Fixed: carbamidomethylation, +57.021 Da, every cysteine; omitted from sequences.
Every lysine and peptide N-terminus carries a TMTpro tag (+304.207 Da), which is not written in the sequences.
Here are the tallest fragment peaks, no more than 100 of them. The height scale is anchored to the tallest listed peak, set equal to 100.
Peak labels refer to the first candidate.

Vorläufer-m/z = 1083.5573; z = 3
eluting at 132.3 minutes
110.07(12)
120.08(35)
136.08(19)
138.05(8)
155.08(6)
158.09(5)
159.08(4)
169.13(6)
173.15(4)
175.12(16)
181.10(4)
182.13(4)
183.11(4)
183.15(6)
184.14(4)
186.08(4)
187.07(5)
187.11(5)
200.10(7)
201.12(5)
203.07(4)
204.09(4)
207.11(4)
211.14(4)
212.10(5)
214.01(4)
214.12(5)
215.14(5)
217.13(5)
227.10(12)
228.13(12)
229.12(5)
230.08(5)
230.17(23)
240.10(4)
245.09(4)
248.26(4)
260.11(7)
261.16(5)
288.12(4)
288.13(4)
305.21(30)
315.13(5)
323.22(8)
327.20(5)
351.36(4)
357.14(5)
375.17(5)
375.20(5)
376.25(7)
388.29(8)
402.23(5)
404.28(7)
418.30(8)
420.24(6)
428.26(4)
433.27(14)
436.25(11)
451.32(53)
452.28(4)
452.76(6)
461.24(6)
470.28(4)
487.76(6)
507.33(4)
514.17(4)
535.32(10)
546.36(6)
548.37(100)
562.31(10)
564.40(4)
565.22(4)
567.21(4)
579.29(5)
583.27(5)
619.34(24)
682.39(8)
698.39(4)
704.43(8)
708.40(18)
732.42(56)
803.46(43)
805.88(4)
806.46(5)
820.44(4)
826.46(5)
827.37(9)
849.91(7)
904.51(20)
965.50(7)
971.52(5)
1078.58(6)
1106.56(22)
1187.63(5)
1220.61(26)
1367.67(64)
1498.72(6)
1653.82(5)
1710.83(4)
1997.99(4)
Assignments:
120.08 imm F
159.08 EG-28 internal
187.07 EG internal
200.10 QA internal
203.07 SD internal
214.12 NV internal
228.13 LN internal
230.08 DN internal
260.11 MQ internal
261.16 FL internal
305.21 cleaved tag
327.20 LNV internal
375.20 FLN internal
433.27 b1
451.32 y1
548.37 y2
562.31 b2
619.34 b3
704.43 a4
708.40 y3
732.42 b4
803.46 b5
904.51 b6
965.50 y5
1078.58 y6
1106.56 b8
1220.61 b9
1367.67 b10
1498.72 b11
Best candidate: QEGIATSDNFMQAFLNVLEQCPK [high]
Mods: only the fixed ones; Molecular formula: C130[13C]14H228N32[15N]4O44S2; Share of listed intensity explained: 59%; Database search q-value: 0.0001; Protein match: Eukaryotic translation initiation factor 4 gamma 2 (Eif4g2, Q62448); Protein positions: 608-630; Species: Mus musculus; Measured neutral mass: 3247.650 Da; Order taken from the database: S7-D8, Q12-V17, E19-Q20

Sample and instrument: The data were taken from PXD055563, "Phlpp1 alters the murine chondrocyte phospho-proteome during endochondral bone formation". Species of origin: Mus musculus. Experimental condition: material: chondrocytes; extract: total protein (unenriched); fraction: 12. Proteolysis was carried out with trypsin. Mass spectrometer: Orbitrap Fusion Lumos.